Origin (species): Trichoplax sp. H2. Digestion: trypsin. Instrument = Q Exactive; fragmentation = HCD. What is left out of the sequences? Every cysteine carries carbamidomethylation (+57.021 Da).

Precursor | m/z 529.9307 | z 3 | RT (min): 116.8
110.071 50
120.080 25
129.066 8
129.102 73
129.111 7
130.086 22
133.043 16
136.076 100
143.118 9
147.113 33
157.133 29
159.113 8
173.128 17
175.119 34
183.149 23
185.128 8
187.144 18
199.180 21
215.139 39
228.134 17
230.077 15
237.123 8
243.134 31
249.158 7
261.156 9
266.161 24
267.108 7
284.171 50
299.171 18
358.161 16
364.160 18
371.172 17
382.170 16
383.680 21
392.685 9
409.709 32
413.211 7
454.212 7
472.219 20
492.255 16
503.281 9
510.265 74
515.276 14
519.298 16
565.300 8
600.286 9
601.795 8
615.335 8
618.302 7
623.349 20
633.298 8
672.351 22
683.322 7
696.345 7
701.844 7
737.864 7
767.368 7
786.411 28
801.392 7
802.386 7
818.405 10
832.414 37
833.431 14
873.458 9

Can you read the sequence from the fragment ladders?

Precursor m/z 529.9307, charge 3+, neutral mass 1586.770 Da.

y series, C-terminal end first, starting from the mass of water plus a proton (19.018):
y1 147.113: +128.095 = K
y2 284.171: +137.058 = H
y3 413.211: +129.040 = E
y4 510.265: +97.054 = P
y5 623.349: +113.084 = L/I
y6 786.411: +163.062 = Y
Beyond the last y ion, up to the whole peptide (MH+): 801.37 = an unassigned stretch

The b ions, taken from the N-terminus, build up from a proton (1.007):
b? 371.172: +370.165 = an unassigned stretch
b? 472.219: +101.047 = T
b? 600.286: +128.067 = Q
b? 802.386: +202.100 = a gap consistent with T + T

Reading, N- to C-terminus: [gap 370.165]TQ[gap 202.100]YLPEHK (unresolved stretches are given as masses). Mass does not tell L from I, so L stands for either.

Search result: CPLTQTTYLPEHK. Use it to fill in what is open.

370.165 Da is C[+57.0215]PL, whose residues add up to 370.167.
202.100 Da is TT, whose residues add up to 202.095.
Peptide mass: 1586.776 Da (calculated).

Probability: 0.99
Fragment annotation: 110.071 (imm(H)) | 129.102 (y(1)-18) | 130.086 (y(1)-17) | 133.043 (a(1)) | 136.076 (imm(Y)) | 147.113 (y(1)) | 266.161 (y(2)-18) | 284.171 (y(2)) | 364.160 (int. PEH) | 371.172 (b(3)) | 413.211 (y(3)) | 454.212 (b(4)-18) | 472.219 (b(4)) | 492.255 (y(4)-18) | 510.265 (y(4)) | 600.286 (b(5)) | 623.349 (y(5)) | 683.322 (b(6)-18) | 786.411 (y(6)) | 802.386 (b(7))